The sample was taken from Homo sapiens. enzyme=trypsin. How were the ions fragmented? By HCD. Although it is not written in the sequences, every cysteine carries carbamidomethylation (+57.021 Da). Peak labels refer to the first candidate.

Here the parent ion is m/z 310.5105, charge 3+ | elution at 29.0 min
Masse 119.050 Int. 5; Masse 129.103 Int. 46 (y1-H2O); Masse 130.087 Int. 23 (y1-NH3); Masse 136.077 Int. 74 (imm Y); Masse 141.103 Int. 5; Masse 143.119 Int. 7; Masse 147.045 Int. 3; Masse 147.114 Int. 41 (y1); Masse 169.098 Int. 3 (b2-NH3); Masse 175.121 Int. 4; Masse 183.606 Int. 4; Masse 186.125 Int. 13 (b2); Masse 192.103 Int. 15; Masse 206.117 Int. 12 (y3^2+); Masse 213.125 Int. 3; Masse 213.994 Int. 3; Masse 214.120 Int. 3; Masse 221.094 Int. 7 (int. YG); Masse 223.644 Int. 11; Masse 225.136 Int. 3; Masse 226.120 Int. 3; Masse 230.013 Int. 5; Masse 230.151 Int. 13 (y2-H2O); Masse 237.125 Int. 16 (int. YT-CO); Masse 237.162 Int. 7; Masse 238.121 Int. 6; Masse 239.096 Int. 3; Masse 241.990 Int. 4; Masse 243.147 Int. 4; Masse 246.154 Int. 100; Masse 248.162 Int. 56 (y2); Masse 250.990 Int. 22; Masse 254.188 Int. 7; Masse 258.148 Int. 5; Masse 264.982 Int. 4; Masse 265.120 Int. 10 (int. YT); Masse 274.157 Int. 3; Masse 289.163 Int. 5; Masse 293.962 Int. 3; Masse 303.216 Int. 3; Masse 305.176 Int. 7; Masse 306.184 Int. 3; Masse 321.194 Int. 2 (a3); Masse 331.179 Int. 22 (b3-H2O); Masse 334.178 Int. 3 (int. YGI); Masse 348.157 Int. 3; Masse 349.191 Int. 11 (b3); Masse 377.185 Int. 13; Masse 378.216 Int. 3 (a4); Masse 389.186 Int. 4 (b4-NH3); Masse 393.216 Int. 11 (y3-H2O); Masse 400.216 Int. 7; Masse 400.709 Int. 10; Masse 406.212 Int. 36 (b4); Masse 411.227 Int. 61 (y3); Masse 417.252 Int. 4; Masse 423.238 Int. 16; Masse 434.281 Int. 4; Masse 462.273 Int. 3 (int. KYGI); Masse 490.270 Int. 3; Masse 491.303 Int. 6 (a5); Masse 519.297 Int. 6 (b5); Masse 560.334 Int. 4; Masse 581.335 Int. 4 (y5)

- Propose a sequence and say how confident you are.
  GKYGIYTK 0.99